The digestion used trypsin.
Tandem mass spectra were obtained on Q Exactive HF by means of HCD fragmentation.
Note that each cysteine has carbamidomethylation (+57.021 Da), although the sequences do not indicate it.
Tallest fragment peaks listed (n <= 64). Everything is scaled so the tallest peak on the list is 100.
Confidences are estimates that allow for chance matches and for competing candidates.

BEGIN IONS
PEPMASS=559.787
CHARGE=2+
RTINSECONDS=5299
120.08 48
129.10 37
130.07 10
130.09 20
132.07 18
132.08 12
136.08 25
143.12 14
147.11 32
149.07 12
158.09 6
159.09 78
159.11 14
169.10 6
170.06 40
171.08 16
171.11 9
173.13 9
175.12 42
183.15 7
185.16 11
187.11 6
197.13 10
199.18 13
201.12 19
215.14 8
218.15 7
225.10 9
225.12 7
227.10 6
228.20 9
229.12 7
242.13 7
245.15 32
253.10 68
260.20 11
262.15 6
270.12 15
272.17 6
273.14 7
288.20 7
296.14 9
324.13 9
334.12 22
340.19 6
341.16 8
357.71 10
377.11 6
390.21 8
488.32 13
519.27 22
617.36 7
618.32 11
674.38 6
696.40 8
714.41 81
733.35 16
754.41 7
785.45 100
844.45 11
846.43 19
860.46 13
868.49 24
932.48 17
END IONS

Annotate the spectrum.
y1 +R 175.12; y2 +S 262.15; y4 +LI 488.32; y5 +E 617.36; y6 +P 714.41; y6 2+ 357.71; y7 +A 785.45; y8 +M[+15.9949] 932.48; b2 +WM[+15.9949] 334.12; y1-NH3 158.09; y6-H2O 696.40; y8-CH4SO 868.49; b2-CH4SO 270.12; b3-CH4SO 341.16; int(PEL) 340.19; Imm-W 159.09

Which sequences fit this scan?
1. WM[+15.9949]APELISR | near certain